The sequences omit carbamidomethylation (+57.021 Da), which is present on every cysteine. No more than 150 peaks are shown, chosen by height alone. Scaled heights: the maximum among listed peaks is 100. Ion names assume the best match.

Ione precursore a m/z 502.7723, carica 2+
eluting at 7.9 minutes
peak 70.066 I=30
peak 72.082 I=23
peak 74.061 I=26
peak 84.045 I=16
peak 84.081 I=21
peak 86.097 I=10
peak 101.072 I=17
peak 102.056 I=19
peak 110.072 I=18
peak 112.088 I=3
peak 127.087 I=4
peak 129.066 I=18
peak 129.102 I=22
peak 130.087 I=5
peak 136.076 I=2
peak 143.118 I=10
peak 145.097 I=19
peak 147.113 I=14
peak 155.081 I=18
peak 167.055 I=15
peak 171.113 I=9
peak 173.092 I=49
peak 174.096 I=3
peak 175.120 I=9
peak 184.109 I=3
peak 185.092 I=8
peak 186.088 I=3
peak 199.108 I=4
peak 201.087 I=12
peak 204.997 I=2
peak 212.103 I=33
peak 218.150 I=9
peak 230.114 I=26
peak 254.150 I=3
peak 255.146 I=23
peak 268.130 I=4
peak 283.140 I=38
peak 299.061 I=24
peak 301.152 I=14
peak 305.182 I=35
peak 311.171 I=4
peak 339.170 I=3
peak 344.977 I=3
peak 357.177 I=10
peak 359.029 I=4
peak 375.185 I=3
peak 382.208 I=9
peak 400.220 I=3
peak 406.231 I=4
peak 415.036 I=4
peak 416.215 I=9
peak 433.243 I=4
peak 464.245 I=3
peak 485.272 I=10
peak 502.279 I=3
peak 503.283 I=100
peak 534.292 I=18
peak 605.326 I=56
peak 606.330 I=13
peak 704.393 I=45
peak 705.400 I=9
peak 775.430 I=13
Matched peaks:
* 147.113 = y1 +K
* 218.150 = y2 +A
* 305.182 = y3 +S
* 433.243 = y4 +Q
* 534.292 = y5 +T
* 605.326 = y6 +A
* 704.393 = y7 +V
* 775.430 = y8 +A
* 129.066 = b2 +GA
* 230.114 = b3 +T
* 301.152 = b4 +A
* 400.220 = b5 +V
* 129.102 = y1-H2O
* 130.087 = y1-NH3
* 416.215 = y4-NH3
* 212.103 = b3-H2O
* 283.140 = b4-H2O
* 382.208 = b5-H2O
* 101.072 = a2
* 143.118 = internal AV-CO
* 145.097 = internal AT-CO
* 155.081 = internal AT-H2O
* 171.113 = internal AV
* 173.092 = internal AT
* 72.082 = immonium V
* 74.061 = immonium T
* 84.045 = immonium Q-NH3
* 84.081 = immonium K-NH3
* 174.096 = internal AT M+1
* 606.330 = y6 M+1
* 705.400 = y7 M+1
Candidates:
1. GATAVATQSAK - 99%
Molecular formula: C41H73N13O16; Theoretical neutral mass: 1003.5298 Da; Error: +0.2 ppm; Explained intensity: 63%; From protein: Uncharacterized protein (MXAN_6152, Q1CZ90); Residues: 111-121; Taxon: Myxococcus xanthus; Neutral mass: 1003.530 Da; Order taken from the database: G1-A2

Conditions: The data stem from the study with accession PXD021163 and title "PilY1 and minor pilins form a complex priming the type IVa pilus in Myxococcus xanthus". This one is from Myxococcus xanthus DK 1622. Experimental condition: strain: DK1622 derivative. Protease for the digest: trypsin. Measurements were performed with Q Exactive as the instrument.